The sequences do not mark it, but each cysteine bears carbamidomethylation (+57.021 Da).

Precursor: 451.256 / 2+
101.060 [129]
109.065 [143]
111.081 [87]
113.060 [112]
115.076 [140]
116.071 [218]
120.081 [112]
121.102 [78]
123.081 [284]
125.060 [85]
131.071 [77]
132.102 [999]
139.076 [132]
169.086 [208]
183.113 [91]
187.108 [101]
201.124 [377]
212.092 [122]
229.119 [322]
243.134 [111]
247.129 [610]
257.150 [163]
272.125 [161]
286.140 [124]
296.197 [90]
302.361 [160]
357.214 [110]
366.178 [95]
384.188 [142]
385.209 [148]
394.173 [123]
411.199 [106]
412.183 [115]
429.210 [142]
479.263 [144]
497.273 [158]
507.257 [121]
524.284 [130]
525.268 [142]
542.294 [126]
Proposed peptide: LGGNSLLDL
Reliability: 99%
PTMs: none
Observed mass: 900.497 Da
Assigned peaks:
132.102,y1
229.119,y2-H2O
247.129,y2
411.199,b5-H2O
412.183,b5-NH3
429.210,b5
524.284,b6-H2O
525.268,b6-NH3
542.294,b6

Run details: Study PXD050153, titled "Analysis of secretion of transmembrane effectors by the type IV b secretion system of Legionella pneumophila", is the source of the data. The sample originates from Legionella pneumophila. Enzyme: trypsin. Instrument = Q Exactive; fragmentation = HCD.